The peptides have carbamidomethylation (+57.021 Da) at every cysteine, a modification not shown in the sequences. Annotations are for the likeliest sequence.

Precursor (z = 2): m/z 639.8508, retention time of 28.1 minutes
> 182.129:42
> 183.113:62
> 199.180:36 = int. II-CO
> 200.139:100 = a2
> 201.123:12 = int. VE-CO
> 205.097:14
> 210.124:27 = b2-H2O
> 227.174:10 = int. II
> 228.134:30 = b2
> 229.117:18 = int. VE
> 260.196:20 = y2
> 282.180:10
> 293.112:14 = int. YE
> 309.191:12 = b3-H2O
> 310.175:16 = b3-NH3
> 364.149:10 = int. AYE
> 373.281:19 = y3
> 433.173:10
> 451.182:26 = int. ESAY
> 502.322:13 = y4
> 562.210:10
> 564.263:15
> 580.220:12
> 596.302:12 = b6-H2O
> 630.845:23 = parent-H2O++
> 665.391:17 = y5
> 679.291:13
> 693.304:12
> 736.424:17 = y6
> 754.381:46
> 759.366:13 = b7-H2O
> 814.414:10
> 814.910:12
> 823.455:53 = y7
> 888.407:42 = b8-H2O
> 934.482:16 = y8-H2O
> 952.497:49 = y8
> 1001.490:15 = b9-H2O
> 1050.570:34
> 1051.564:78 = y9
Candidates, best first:
* QVVESAYEIIK (99%)
Modifications: none
Chemical formula: C58H95N13O19
Error: +0.3 ppm
Matched intensity: 70%
Bonds covered: 8 of 10

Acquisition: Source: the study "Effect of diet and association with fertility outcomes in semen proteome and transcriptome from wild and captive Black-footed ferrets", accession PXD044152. Taxonomy: Mustela nigripes. Sample conditions: material: semen (pooled by diet group); method: C18 nanoLC 60 min, Orbitrap Exploris 480, data-dependent acquisition. Protease: trypsin.